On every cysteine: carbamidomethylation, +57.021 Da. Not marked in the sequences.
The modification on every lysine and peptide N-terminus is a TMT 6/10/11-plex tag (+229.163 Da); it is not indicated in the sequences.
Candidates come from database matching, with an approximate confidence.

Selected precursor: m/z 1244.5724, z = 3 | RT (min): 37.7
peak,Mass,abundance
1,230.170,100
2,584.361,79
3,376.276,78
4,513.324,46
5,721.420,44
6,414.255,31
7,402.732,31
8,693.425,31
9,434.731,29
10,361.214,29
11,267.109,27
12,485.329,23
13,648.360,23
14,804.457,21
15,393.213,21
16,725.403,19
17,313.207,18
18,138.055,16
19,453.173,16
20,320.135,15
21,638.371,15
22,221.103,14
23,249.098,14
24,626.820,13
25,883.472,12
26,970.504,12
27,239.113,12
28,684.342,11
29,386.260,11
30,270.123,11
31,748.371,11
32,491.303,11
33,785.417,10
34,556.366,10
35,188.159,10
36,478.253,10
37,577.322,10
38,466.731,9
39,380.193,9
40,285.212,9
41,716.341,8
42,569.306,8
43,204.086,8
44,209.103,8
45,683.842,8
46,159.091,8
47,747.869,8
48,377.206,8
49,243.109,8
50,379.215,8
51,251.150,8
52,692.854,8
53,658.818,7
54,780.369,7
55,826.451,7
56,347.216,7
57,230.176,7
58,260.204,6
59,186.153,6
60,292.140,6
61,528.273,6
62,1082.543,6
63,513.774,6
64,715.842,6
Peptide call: M[Oxidation]TVAHM[Oxidation]WFDNQIHEADTTEDQSGTSFDK
Certainty: probable, 90%
Modifications: oxidation on M1 and oxidation on M6
Elemental formula: C154[13C]8H241N39[15N]2O56S2
Theoretical neutral mass: 3730.6921 Da
Mass error: +0.9 ppm
Matched intensity: 53%
Taxon: Rattus norvegicus
Neutral mass: 3730.695 Da
Assignments:
ion	m/z
y1	376.276
y2	491.303
y3	638.371
y4	725.403
y5	826.451
y6	883.472
y7	970.504
b1	377.206
b2	478.253
b3	577.322
b4	648.360
b5	785.417
b5++	393.213
b6++	466.731
b2-CH4SO	414.255
b3-CH4SO	513.324
b4-CH4SO	584.361
b5-CH4SO	721.420
IHE internal	380.193
HEAD internal	453.173
imm. W	159.091
whole tag	230.170

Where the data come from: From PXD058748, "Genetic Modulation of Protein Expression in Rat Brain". The sample is from Rattus norvegicus. Recorded for this sample: material: whole brain. Digestion: trypsin. Instrument = Orbitrap Fusion; fragmentation = HCD.